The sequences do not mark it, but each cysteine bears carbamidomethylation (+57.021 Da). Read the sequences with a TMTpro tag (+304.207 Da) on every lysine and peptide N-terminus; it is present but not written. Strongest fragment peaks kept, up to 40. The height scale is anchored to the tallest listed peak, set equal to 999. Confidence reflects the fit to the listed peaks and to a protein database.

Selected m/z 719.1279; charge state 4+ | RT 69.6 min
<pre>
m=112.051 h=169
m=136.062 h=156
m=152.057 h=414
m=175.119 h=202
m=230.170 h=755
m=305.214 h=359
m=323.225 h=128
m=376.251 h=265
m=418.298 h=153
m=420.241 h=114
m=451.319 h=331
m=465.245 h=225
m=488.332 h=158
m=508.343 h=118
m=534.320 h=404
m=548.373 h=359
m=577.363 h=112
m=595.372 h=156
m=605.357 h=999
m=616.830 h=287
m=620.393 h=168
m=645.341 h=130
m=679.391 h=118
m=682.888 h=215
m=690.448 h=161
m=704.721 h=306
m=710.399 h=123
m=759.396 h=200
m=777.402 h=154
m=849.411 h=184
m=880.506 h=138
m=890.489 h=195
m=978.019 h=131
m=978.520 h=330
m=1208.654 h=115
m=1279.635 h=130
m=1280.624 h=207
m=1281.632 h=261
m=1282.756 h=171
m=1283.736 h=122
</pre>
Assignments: 305.21 = tag ion; 451.32 = y(1); 465.25 = b(1); 849.41 = b(5)
Putative peptide: CPASEIQCGSGECIHKK
Estimated confidence: 60%
Alternatives: none

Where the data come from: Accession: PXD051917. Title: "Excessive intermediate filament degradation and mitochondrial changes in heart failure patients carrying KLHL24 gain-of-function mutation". The biological source of the sample is Homo sapiens. Digestion enzyme: trypsin. These are HCD spectra acquired on Orbitrap Exploris 480.